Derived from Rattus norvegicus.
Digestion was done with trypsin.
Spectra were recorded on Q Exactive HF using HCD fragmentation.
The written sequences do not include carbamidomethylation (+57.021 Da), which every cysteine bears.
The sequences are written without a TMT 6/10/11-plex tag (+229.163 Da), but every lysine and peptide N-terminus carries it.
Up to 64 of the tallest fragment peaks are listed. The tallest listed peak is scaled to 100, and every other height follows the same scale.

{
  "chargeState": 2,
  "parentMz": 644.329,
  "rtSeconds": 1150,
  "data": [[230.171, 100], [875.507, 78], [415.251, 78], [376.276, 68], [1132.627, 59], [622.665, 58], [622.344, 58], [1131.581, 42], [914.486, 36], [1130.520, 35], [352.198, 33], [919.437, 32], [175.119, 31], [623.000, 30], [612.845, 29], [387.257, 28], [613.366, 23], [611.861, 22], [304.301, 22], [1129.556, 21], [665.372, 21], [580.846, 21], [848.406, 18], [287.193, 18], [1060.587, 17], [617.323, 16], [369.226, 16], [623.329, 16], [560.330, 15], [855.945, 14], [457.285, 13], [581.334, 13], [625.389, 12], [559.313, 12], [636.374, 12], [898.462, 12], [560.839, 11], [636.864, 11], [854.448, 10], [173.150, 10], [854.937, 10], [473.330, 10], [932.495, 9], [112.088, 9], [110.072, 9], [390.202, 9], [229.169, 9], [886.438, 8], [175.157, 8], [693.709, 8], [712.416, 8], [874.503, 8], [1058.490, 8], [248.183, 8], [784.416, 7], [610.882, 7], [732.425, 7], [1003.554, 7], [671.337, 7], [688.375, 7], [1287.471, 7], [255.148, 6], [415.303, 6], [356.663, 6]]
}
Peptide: CNLACAPPR
Match confidence: 90%
Mods: only the fixed ones; Chemical formula: C50[13C]4H91N16[15N]O15S2; Monoisotopic mass: 1286.6427 Da; Intensity explained: 22%; Cleavages seen: 7 of 8; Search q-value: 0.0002; Residues whose order the peaks leave open: none
Annotation: 175.119 y1, 369.226 y3, 671.337 y6, 784.416 y7, 898.462 y8, 390.202 b1, 617.323 b3, 688.375 b4, 848.406 b5, 919.437 b6, 255.148 y2-NH3, 352.198 y3-NH3, 112.088 imm. R-NH3, 230.171 tag ion